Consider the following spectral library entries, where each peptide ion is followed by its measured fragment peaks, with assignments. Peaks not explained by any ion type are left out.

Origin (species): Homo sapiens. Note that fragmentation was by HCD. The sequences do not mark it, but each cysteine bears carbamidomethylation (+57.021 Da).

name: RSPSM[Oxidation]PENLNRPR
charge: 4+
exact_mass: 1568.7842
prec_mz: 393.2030
mz_array: [175.119, 199.106, 205.611, 227.102, 244.141, 272.172, 279.128, 332.517, 377.204, 377.454, 385.225, 400.230, 410.214, 428.225, 440.740, 449.746, 489.760, 498.273, 511.263, 525.289, 539.790, 571.790, 575.258, 752.416, 881.461]
intensity_array: [29, 30, 28, 29, 77, 49, 44, 84, 454, 292, 113, 23, 471, 173, 22, 84, 73, 999, 18, 24, 23, 22, 39, 35, 24]
annotation: ["y1", "int(PE-CO)", "b4-H2O(2+)", "int(PE)", "b2", "y2", "b5-H2O(2+)", "y8(3+)", "precursor-CH4SO(4+)", "precursor-CH4SO(4+) isotope", "y6(2+)", "a4", "b4-H2O", "b4", "y7-H2O(2+)", "y7(2+)", "y8-NH3(2+)", "y8(2+)", "b5-CH4SO", "y4-NH3", "y9-CH4SO(2+)", "y9(2+)", "b5", "y6-NH3", "y7-NH3"]
Probability: 99%

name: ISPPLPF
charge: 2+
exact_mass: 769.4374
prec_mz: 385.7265
mz_array: [120.081, 157.097, 166.086, 167.118, 173.129, 183.150, 185.092, 195.113, 201.123, 211.144, 263.139, 280.166, 282.145, 298.177, 308.197, 367.234, 376.223, 377.217, 395.229, 405.250, 473.278, 480.318, 490.302, 508.313, 570.329, 577.371, 587.356, 605.367]
intensity_array: [106, 22, 74, 31, 150, 50, 38, 114, 101, 55, 999, 39, 86, 30, 783, 57, 12, 59, 293, 54, 15, 41, 59, 200, 218, 10, 11, 18]
annotation: ["F immonium", "int(SP-CO)", "y1", "int(PP-CO)", "a2", "int(PL-CO)", "int(SP)", "int(PP)", "b2", "int(PL)", "y2", "b3-H2O", "int(SPP)", "b3", "int(PPL)", "a4", "y3", "precursor-NH3(2+)", "b4", "int(PPLP)", "y4", "a5", "b5-H2O", "b5", "y5", "a6", "b6-H2O", "b6"]
Probability: 95%

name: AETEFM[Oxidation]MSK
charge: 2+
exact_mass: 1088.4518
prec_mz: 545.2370
mz_array: [120.082, 129.103, 130.088, 147.114, 173.093, 201.089, 203.104, 213.089, 231.098, 234.147, 295.113, 365.186, 448.229, 512.227, 595.292, 659.292, 788.338, 889.383]
intensity_array: [371, 384, 81, 202, 999, 578, 108, 90, 193, 191, 70, 103, 56, 76, 333, 418, 73, 285]
annotation: ["F immonium", "y1-H2O", "y1-NH3", "y1", "a2", "b2", "int(ET-CO)", "int(ET-H2O)", "int(ET)", "y2", "int(FM[Oxidation])", "y3", "y4-CH4SO", "y4", "y5-CH4SO", "y5", "y6", "y7"]
Probability: 90%
Next best: AETEFMM[Oxidation]SK (5%)

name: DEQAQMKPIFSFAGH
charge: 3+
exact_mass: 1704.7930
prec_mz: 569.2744
mz_array: [120.082, 156.078, 183.150, 200.104, 211.144, 213.099, 217.083, 245.078, 260.144, 284.136, 328.163, 373.137, 431.206, 444.174, 518.238, 622.817, 623.316, 665.306, 703.272, 778.396, 875.446]
intensity_array: [900, 910, 340, 493, 158, 652, 999, 510, 285, 394, 165, 235, 251, 175, 448, 84, 185, 455, 161, 93, 758]
annotation: ["F immonium", "y1", "int(PI-CO)", "int(QA)", "int(PI)", "y2", "a2", "b2", "int(MK)", "y3", "int(QAQ)", "b3", "y4", "b4", "y5", "y11-H2O(2+)", "y11-NH3(2+)", "y6", "b6", "y7", "y8"]
Probability: 99%